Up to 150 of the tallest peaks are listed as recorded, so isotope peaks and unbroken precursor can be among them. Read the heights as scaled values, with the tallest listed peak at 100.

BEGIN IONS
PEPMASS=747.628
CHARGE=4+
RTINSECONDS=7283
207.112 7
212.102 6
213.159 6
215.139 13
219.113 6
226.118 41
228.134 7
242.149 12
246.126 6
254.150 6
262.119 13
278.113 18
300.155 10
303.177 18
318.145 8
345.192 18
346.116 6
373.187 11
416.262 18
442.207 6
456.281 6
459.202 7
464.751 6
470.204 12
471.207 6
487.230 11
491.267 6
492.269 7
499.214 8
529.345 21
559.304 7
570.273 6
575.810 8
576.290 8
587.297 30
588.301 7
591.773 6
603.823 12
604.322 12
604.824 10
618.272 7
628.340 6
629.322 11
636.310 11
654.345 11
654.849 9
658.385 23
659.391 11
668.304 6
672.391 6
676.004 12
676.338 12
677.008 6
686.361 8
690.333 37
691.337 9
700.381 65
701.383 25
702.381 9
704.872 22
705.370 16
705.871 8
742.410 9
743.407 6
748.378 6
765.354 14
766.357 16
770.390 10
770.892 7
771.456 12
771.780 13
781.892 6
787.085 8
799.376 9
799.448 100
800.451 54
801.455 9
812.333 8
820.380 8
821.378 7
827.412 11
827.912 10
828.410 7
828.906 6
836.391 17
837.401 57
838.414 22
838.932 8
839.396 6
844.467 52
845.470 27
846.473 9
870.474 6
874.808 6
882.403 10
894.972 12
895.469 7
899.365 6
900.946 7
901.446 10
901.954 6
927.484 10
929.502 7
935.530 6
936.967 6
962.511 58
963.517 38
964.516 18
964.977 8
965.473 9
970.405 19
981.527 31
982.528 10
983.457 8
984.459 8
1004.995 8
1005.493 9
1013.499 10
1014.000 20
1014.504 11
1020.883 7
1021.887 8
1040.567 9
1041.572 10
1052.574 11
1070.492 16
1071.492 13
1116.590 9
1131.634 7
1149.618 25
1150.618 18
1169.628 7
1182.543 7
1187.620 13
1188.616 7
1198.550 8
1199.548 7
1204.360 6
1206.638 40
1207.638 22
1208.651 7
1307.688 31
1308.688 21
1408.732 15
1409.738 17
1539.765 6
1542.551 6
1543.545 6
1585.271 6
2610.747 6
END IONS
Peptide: KGC(+57.02)QLLVYPGAFNMTTGPAHWELLQR (very strong, 99%)
PTMs: carbamidomethylation on C3 | Elemental formula: C135H207N37O36S2 | Monoisotopic mass: 2986.4946 Da | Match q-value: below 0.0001 | Precursor neutral mass: 2986.483 Da
Peak annotations: {"213.159": "internal LV", "219.113": "internal AF", "226.118": "internal PGA", "242.149": "internal QL", "262.119": "internal FN", "303.177": "y2", "318.145": "internal YPG", "346.116": "internal GC(+57.02)Q", "373.187": "internal PGAF", "416.262": "y3", "459.202": "internal GC(+57.02)QL", "487.230": "internal PGAFN", "491.267": "y7++", "529.345": "y4", "559.304": "a5", "570.273": "b5-NH3", "587.297": "b5", "588.301": "b5 iso1", "603.823": "y10++", "604.322": "y10++ iso1", "604.824": "y10++ iso2", "618.272": "internal PGAFNM", "654.345": "y11++", "654.849": "y11++ iso1", "658.385": "y5", "659.391": "y5 iso1", "672.391": "a6", "676.004": "y18+++", "676.338": "y18+++ iso1", "700.381": "b6", "701.383": "b6 iso1", "702.381": "b6 iso2", "704.872": "y12++", "705.370": "y12++ iso1", "705.871": "y12++ iso2", "770.390": "y13++", "770.892": "y13++ iso1", "771.456": "a7", "799.448": "b7", "800.451": "b7 iso1", "801.455": "b7 iso2", "827.412": "y14++", "827.912": "y14++ iso1", "828.410": "y14++ iso2", "828.906": "y14++ iso3", "844.467": "y6", "845.470": "y6 iso1", "846.473": "y6 iso2", "900.946": "y15++", "901.446": "y15++ iso1", "901.954": "y15++ iso2", "962.511": "b8", "963.517": "b8 iso1", "964.516": "b8 iso2", "964.977": "y17++", "965.473": "y17++ iso1", "981.527": "y7", "982.528": "y7 iso1", "1004.995": "y18-NH3++", "1005.493": "y18-NH3++ iso1", "1013.499": "y18++", "1014.000": "y18++ iso1", "1014.504": "y18++ iso2", "1116.590": "b10", "1149.618": "y9", "1150.618": "y9 iso1", "1187.620": "b11", "1188.616": "b11 iso1", "1206.638": "y10", "1207.638": "y10 iso1", "1208.651": "y10 iso2", "1307.688": "y11", "1308.688": "y11 iso1", "1408.732": "y12", "1409.738": "y12 iso1", "1539.765": "y13"}
Likely also present: ERETIIQGLQSFAESTC(+57.02)IR (3+, m/z 746.71): b5 629.322, y5 636.310, b6 742.410, y6 765.354, y7 836.391, b8 927.484, y8 983.457, b9 1040.567, y9 1070.492, y10 1198.550

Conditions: Sample organism: Dicentrarchus labrax. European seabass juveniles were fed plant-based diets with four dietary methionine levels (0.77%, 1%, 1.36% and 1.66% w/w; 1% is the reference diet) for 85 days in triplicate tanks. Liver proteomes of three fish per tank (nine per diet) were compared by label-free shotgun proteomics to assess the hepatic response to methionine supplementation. Proteolytic enzyme: trypsin. For these measurements the instrument was Q Exactive.